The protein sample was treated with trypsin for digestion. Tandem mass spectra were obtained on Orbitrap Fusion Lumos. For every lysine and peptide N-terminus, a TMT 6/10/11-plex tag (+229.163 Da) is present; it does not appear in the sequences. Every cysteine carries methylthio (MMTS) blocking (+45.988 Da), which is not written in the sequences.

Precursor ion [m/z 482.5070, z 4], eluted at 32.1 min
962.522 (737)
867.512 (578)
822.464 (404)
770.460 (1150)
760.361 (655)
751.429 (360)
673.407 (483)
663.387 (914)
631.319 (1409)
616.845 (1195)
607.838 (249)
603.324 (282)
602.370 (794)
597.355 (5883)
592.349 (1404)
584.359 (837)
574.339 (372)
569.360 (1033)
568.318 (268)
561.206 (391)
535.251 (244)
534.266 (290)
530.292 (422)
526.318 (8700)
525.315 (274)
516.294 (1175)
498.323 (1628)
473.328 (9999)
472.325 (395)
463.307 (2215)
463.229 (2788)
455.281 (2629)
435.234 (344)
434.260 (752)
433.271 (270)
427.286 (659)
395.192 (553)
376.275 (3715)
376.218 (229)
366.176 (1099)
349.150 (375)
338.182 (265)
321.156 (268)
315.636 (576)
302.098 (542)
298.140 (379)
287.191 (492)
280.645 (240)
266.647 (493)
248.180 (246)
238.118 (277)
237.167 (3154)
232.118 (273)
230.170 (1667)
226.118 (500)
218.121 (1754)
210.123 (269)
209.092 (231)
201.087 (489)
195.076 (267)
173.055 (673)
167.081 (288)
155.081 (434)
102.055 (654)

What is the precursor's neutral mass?
With 1.00728 as the proton mass, (m/z − 1.00728) × 4 = 1925.999 Da.

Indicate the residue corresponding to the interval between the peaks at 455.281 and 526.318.
The peaks are 71.037 apart, matching alanine (A) with residue mass 71.037.

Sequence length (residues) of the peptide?
It has 16 residues.

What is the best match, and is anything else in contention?
GPAAAPGAAS[+79.9663]PPAEPK [0.99]

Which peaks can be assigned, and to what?
imm(E): 102.055
int(PG): 155.081
int(AE): 201.087
int(APG): 226.118
tag ion: 230.170
y(2)++: 237.167
b(1): 287.191
int(PAE): 298.140
y(1): 376.275
int(PPAE): 395.192
a(3): 427.286
y(6)++: 434.260
b(3): 455.281
y(2): 473.328
a(4): 498.323
b(4): 526.318
int(PGAAS[+79.9663]P): 561.206
y(10)-H3PO4++: 568.318
a(5): 569.360
y(3)-H2O: 584.359
b(5): 597.355
y(3): 602.370
y(11)-H3PO4++: 616.845
y(4): 673.407
b(7): 751.429
y(5): 770.460
b(8): 822.464
y(6): 867.512
b(10)-H3PO4: 962.522

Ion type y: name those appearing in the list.
y1, y2, y3, y4, y5 and y6.

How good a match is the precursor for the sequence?
A theoretical m/z of 482.5077 puts the error at -1.5 ppm.